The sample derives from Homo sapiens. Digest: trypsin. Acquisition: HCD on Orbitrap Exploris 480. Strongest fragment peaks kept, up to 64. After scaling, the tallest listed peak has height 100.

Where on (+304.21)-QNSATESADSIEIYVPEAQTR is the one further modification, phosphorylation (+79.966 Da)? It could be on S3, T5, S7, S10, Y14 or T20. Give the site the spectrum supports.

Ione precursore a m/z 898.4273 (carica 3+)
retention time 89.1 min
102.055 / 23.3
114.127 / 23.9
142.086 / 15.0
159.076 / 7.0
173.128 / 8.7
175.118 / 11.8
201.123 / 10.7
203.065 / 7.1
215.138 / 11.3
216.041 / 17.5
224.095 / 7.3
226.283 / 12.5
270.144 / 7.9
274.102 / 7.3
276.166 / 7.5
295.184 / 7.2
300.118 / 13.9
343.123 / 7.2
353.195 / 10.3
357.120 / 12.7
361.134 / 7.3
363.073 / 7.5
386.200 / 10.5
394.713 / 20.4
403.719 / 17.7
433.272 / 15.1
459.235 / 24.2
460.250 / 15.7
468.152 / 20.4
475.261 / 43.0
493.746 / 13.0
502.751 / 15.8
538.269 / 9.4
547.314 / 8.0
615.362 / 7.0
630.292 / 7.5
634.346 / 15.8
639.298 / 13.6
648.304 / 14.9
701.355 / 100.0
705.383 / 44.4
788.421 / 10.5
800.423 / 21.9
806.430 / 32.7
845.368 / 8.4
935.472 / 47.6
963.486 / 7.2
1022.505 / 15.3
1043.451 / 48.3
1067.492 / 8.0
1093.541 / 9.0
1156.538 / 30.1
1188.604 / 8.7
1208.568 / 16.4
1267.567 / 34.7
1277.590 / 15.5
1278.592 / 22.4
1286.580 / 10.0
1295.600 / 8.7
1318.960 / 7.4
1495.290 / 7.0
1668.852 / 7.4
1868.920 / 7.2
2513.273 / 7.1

On the basis of y8 at 1043.451, y9 at 1156.538 and b10 at 1295.600, the site that fits is Y14, not S10. What is seen for y4 at 475.261, y6 at 701.355 and y7 at 800.423 fits Y14 and does not fit T20. With the modification on Y14 there is a fit to y8 at 1043.451, y9 at 1156.538 and b9 at 1208.568; with it on S7 there is not. The site of modification is Y14; the peptide is (+304.21)-QNSATESADSIEIY(+79.97)VPEAQTR.

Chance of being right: 0.99
Explained peaks:
mz,ion
102.06,immonium E
159.08,int(SA)
173.13,int(SI-CO)
175.12,y1
201.12,int(SI)
203.07,int(DS)
216.04,immonium Y(ph)
274.10,int(SAD)
276.17,y2
357.12,int(IY(+79.97))
361.13,int(SADS)
433.27,b1
475.26,y4
547.31,b2
634.35,b3
701.36,y6
705.38,b4
788.42,b5-H2O
800.42,y7
806.43,b5
935.47,b6
1022.51,b7
1043.45,y8
1093.54,b8
1156.54,y9
1208.57,b9
1267.57,y10-H2O
1277.59,b10-H2O
1278.59,b10-H2O iso1
1295.60,b10